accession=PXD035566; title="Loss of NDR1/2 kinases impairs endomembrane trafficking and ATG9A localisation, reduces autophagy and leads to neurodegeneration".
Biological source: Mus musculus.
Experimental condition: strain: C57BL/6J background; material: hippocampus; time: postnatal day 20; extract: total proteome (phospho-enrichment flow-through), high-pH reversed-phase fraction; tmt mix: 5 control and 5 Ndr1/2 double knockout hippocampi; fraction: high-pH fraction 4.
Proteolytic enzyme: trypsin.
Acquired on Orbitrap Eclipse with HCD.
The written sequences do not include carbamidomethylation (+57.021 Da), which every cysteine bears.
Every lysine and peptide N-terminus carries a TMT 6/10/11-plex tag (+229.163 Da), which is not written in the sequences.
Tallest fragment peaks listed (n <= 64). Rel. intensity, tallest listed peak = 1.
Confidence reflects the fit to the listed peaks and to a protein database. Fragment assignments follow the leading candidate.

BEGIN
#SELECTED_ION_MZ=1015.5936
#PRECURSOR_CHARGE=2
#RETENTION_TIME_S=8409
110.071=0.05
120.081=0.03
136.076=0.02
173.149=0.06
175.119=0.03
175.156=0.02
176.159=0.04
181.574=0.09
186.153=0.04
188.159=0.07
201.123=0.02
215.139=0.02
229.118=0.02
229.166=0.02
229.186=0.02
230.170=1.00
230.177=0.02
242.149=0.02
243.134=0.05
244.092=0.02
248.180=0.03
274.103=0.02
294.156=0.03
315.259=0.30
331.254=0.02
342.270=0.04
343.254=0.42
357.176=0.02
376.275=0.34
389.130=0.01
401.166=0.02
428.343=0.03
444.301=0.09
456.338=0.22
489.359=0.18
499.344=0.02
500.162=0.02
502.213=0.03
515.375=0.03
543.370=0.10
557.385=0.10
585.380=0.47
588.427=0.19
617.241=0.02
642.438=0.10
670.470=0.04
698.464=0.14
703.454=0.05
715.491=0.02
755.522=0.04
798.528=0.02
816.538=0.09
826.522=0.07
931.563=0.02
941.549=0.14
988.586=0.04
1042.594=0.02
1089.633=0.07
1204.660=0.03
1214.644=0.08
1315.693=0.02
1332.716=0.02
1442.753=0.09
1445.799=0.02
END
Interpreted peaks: y1 376.275; y2 489.359; y3 588.427; y4 703.454; y5 816.538; y6 931.563; y7 988.586; y8 1089.633; y9 1204.660; y10 1332.716; y11 1445.799; b1 343.254; b2 456.338; b3 585.380; b4 698.464; b5 826.522; b6 941.549; b7 1042.594; b9 1214.644; b11 1442.753; y5-H2O 798.528; y10-NH3 1315.693; a1 315.259; a2 428.343; a3 557.385; a4 670.470; int DL-CO 201.123; int LE-CO 215.139; int DL 229.118; int LQ 242.149; int LE 243.134; int QD 244.092; int DTG 274.103; int LQD 357.176; int DTGD 389.130; int GDLD 401.166; tag ion 230.170
Sequences that fit:
1. ILELQDTGDLDVLK (very high, 99%)
Chemical formula: C85[13C]8H158N18[15N]2O29 | Monoisotopic mass: 2029.1713 Da | Explained intensity: 80% | Cleavages seen: 13 of 13 | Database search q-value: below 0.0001 | From protein: Glutamate receptor ionotropic, delta-1 (Grid1, Q61627) | Taxon: Mus musculus | Observed mass: 2029.173 Da | Order not shown by the fragments: none